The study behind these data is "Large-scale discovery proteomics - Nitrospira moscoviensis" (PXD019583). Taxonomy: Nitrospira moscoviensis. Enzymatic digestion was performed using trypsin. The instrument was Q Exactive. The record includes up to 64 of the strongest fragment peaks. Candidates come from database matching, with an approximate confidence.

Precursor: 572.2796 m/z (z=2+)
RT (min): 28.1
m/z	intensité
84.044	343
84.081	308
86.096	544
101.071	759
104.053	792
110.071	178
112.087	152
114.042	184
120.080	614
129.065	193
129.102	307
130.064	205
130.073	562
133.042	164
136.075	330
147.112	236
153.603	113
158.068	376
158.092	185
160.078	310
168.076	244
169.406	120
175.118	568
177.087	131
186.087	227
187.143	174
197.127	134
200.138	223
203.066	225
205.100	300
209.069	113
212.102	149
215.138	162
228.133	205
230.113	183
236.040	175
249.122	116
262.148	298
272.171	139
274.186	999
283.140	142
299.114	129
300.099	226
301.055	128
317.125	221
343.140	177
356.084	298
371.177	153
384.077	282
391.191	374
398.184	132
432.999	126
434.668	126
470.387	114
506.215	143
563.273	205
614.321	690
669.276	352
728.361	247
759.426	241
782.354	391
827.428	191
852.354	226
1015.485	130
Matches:
#1 QGMVNPQDVR (99%)
PTMs: none | Calculated monoisotopic mass: 1142.5502 Da | Bond coverage: 7 of 9 | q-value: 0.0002 | Taxon: Nitrospira moscoviensis | Neutral mass: 1142.545 Da | Order taken from the database: P6-D8
Peak annotations: 274.19 (y(2)), 104.05 (immonium M), 101.07 (a(1)), 614.32 (y(5)), 175.12 (y(1)), 84.04 (immonium Q-NH3), 728.36 (y(6)), 168.08 (b(2)-H2O), 186.09 (b(2)), 852.35 (b(8)-H2O), 300.10 (b(3)-NH3), 317.13 (b(3)), 563.27 (parent-H2O++), 827.43 (y(7)), 158.09 (a(2)), 112.09 (immonium R-NH3), 398.18 (b(4)-H2O), 1015.49 (y(9)), 299.11 (b(3)-H2O)